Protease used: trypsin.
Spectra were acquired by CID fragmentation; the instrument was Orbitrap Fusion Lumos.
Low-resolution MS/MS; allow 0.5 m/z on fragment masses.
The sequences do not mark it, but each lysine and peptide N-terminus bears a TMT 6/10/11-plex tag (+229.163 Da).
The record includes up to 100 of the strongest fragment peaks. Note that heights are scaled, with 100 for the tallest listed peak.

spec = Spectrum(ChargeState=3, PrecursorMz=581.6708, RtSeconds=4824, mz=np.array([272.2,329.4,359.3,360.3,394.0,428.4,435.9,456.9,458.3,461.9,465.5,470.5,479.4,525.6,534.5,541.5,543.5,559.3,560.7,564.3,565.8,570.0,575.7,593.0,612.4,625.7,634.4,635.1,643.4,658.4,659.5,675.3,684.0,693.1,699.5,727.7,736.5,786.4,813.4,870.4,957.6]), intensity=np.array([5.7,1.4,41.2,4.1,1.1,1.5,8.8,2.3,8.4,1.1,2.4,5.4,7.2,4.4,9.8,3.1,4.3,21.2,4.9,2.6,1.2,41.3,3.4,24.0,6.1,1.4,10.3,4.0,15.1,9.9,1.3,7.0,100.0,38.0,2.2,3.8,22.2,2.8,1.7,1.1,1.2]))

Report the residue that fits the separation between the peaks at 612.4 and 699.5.
Between the peaks lies a gap of 87.1, matching serine (S), for which the residue mass is 87.0.

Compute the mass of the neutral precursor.
Computed: 1741.991 Da. Method: (m/z − 1.00728) × 3.

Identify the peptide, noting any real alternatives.
VVLASNGSQVTVSPR
Posterior probability: 0.99

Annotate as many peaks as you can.
y2 (272.2), y3 (359.3), y4 (458.3), y5 (559.3), y6 (658.4), y7 (786.4), b2 (428.4), b3 (541.5), b4 (612.4), b5 (699.5), b7(2+) (435.9), b8 (957.6), b8(2+) (479.4), b9(2+) (543.5), b11(2+) (643.4), b12(2+) (693.1), b13(2+) (736.5), y9-H2O(2+) (456.9), b8-H2O(2+) (470.5), b9-H2O(2+) (534.5), b11-H2O(2+) (634.4), b12-H2O(2+) (684.0), b10(2+) or y12-H2O(2+) (593.0), precursor-H2O(3+) (575.7), y3 isotope (360.3), y6 isotope (659.5)

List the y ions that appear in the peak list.
y2, y3, y4, y5, y6 and y7.

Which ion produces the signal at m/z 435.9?
The ion b7(2+) gives the peak at m/z 435.9; it corresponds to the first 7 residues (VVLASNG), charge 2+.

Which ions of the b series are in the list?
b2, b3, b4, b5, b7, b8, b9, b11, b12 and b13.